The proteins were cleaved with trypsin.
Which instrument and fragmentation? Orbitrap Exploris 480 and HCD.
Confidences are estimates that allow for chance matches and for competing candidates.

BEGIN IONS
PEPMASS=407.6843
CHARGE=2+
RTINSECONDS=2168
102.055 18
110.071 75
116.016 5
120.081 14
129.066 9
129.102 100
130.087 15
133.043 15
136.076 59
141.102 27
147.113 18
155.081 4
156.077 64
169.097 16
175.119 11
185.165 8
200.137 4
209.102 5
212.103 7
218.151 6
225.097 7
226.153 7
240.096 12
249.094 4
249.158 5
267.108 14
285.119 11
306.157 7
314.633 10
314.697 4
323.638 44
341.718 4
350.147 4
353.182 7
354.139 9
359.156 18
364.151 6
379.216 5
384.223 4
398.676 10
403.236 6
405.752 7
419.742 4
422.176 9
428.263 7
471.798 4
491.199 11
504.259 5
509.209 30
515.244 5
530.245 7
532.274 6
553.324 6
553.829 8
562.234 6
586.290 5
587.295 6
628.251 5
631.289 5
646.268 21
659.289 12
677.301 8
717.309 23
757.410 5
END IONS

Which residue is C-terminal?
It is histidine (H).

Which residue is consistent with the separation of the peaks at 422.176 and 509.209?
The difference is 87.033, which corresponds to serine (S), residue mass 87.032.

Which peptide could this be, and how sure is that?
PAHSHEH
P(correct): 99%

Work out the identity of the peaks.
imm E at 102.055; imm H at 110.071; a2 at 141.102; y1 at 156.077; b2 at 169.097; AH internal at 209.102; HS internal at 225.097; y2-H2O at 267.108; y2 at 285.119; b3 at 306.157; y5-H2O^2 at 314.633; y5^2 at 323.638; y6-H2O^2 at 350.147; SHE internal at 354.139; y6^2 at 359.156; prec-H2O^2 at 398.676; y3 at 422.176; y4-H2O at 491.199; y4 at 509.209; b5 at 530.245; a6 at 631.289; y5 at 646.268; b6 at 659.289; y6 at 717.309

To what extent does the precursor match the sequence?
Compared with the calculated m/z (407.6832), the error amounts to +2.8 ppm.

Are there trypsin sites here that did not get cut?
The peptide contains none.

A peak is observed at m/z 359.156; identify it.
That peak, m/z 359.156, is y6^2: the last 6 residues (AHSHEH), charge 2+.